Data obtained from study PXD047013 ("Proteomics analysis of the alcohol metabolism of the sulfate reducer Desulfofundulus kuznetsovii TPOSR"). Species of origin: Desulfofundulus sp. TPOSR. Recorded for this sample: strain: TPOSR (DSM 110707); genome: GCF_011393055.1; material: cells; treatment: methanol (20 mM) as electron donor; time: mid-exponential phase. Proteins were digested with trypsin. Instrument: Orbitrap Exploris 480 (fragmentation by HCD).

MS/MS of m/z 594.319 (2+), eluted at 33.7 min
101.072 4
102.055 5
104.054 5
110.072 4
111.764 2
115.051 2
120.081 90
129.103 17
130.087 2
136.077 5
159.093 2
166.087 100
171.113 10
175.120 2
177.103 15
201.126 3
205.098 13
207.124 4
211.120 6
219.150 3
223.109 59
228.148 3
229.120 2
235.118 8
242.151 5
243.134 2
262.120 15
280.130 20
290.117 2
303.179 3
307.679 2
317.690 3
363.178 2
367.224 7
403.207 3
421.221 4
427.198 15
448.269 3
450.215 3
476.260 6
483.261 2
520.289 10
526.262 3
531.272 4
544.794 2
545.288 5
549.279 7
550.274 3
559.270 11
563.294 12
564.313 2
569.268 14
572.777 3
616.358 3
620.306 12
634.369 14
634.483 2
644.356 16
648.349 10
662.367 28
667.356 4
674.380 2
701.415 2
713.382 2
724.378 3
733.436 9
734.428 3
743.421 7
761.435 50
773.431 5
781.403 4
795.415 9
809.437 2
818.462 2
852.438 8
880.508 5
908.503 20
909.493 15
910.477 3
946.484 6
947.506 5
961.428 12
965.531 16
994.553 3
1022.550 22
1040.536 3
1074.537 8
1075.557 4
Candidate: IGAPHSVVFGGF
Assignment confidence: high
Modified residues: none
Intensity explained: 70%
Bonds covered: 10 of 11
Protein match: Acetyl-coenzyme A synthetase (acsA, A0A1M6ANU2)
Position in protein: 160-171
Specificity: one end was not made by the enzyme
Order taken from the database: P4-H5
Peak labels: 110.072 [immonium H], 115.051 [internal-GG], 120.081 [immonium F], 166.087 [y1], 171.113 [b2], 205.098 [y2-H2O], 207.124 [internal-PH-CO], 223.109 [y2], 235.118 [internal-PH], 242.151 [b3], 262.120 [y3-H2O], 280.130 [y3], 363.178 [internal-GAPH], 421.221 [internal-PHSV], 427.198 [y4], 448.269 [a5], 476.260 [b5], 483.261 [b10^2], 520.289 [internal-PHSVV], 526.262 [y5], 545.288 [b6-H2O], 563.294 [b6], 634.369 [a7], 644.356 [b7-H2O], 662.367 [b7], 667.356 [internal-PHSVVF], 733.436 [a8], 743.421 [b8-H2O], 761.435 [b8], 880.508 [a9], 908.503 [b9], 946.484 [y9], 947.506 [b10-H2O], 965.531 [b10], 994.553 [a11], 1022.550 [b11], 1074.537 [y11]